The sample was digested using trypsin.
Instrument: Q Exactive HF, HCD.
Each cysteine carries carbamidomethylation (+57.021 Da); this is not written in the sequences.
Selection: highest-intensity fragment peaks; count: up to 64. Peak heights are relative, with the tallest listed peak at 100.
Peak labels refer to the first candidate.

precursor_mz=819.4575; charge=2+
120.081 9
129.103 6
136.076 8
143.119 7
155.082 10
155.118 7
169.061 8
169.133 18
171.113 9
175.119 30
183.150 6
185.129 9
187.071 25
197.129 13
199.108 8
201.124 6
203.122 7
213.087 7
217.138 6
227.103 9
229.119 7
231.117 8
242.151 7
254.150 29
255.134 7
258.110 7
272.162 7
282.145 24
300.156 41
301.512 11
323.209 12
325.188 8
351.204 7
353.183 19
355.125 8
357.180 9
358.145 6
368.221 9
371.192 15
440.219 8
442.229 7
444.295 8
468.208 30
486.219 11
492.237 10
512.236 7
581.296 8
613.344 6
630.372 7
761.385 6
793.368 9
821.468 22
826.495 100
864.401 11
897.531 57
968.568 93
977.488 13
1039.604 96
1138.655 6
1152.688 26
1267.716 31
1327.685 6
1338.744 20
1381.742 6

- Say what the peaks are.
  175.119: y_1 +R | 444.295: y_4 +GLV | 630.372: y_5 +W | 826.495: y_7 +PV | 897.531: y_8 +A | 968.568: y_9 +A | 1039.604: y_10 +A | 1152.688: y_11 +L | 1267.716: y_12 +D | 1338.744: y_13 +A | 187.071: b_2 +EG | 300.156: b_3 +I | 371.192: b_4 +A | 486.219: b_5 +D | 613.344: y_5-NH3 | 169.061: b_2-H2O | 282.145: b_3-H2O | 353.183: b_4-H2O | 468.208: b_5-H2O | 581.296: b_6-H2O | 272.162: a_3 | 143.119: int. GI-CO | 169.133: int. PV-CO | 171.113: int. GI | 185.129: int. IA | 197.129: int. PV | 201.124: int. DL-CO | 229.119: int. DL | 242.151: int. GIA | 357.180: int. GIAD

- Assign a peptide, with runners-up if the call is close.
  EGIADLAAAPVWGLVR - 0.99

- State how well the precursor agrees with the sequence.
  With a calculated m/z of 819.4541, the error comes to +4.1 ppm.

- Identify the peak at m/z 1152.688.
  m/z 1152.688 = y_11; the last 11 residues (LAAAPVWGLVR), charge 1+.

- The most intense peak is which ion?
  Assignment for m/z 826.495: y_7, i.e. the last 7 residues (PVWGLVR), charge 1+.

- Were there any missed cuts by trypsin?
  Missed cleavages: none.